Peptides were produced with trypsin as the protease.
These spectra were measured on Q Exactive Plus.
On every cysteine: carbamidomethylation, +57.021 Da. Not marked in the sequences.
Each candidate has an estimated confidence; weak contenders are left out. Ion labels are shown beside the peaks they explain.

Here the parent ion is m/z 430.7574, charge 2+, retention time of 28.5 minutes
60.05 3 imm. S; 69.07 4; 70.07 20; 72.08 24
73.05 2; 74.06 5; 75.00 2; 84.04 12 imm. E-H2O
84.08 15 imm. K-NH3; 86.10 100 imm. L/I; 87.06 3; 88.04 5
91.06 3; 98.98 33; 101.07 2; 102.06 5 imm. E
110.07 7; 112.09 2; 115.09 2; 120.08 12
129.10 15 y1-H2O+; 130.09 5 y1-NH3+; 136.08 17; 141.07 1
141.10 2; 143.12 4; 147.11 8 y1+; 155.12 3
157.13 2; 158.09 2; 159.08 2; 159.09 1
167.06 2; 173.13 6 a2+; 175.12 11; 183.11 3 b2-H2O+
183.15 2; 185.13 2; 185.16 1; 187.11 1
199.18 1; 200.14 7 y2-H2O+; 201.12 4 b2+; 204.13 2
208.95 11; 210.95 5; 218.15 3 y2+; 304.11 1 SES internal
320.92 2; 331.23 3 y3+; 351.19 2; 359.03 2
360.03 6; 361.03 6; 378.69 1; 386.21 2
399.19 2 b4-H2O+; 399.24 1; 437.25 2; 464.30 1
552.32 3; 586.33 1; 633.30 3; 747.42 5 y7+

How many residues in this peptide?
Number of residues: 8.

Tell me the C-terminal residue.
It is lysine (K).

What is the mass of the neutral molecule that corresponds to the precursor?
It is 859.500 Da, since (m/z − 1.00728) × 2 gives that value.

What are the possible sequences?
  ISESLLAK, 0.99

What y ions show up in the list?
y1, y2, y3 and y7.

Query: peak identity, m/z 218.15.
Ion y2+ is the peak at m/z 218.15: the last 2 residues (AK), charge 1+.